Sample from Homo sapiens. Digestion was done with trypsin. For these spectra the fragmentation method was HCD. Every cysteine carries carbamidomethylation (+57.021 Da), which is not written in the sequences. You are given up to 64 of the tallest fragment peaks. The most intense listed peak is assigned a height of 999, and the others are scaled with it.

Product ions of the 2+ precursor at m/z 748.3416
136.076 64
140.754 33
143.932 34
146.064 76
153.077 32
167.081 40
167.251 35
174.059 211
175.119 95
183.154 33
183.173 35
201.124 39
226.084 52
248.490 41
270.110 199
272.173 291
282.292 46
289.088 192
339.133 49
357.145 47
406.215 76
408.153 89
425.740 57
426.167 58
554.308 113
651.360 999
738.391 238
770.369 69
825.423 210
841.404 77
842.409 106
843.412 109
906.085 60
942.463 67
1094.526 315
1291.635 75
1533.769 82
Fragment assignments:
146.064,a1
174.059,b1
175.119,y1
270.110,internal PGD
272.173,y2
289.088,b2
357.145,internal PGDS
554.308,y5
651.360,y6
738.391,y7
825.423,y8
1094.526,y11
Top hit: [+42.0106]-MDLPGDSSPPGQPR
Reliability: probable
PTMs: acetylation on the N-terminus
Error: -5.8 ppm
Matched intensity: 67%
Protein match: Proline-rich protein 14 (PRR14, Q9BWN1)
Stretches of unproven order: P4-D6, P10-Q12